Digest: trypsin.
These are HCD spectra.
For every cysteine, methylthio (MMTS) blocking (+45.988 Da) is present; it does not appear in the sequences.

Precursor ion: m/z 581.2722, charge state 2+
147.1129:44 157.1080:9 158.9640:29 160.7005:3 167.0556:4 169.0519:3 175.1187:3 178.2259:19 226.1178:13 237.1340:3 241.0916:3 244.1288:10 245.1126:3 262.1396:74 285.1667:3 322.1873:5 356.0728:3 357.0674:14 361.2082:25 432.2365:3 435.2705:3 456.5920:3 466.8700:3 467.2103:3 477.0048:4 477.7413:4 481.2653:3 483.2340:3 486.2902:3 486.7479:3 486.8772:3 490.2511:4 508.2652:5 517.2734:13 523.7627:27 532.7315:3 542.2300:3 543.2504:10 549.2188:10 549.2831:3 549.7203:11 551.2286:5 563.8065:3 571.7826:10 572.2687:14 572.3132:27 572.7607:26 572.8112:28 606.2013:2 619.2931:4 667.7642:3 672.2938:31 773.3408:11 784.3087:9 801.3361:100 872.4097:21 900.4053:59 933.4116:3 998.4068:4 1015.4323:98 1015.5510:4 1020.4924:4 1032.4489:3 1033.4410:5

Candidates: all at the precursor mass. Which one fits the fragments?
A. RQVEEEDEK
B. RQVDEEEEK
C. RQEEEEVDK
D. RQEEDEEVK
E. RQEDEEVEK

Candidate C. Looking at matched b and y ions, we get 3 for A, 3 for B, 11 for C, 5 for D and 3 for E.

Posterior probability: 99%
Assigned peaks: y1 147.11, y2 262.14, y3 361.21, y4 490.25, y5 619.29, b2 285.17, b4 543.25, b5 672.29, b6 801.34, b7 900.41, b8 1015.43, y2-H2O 244.13, y2-NH3 245.11, b6-NH3 784.31, b8-NH3 998.41, a6 773.34, a7 872.41, p-H2O^2 572.27, p-NH3^2 572.76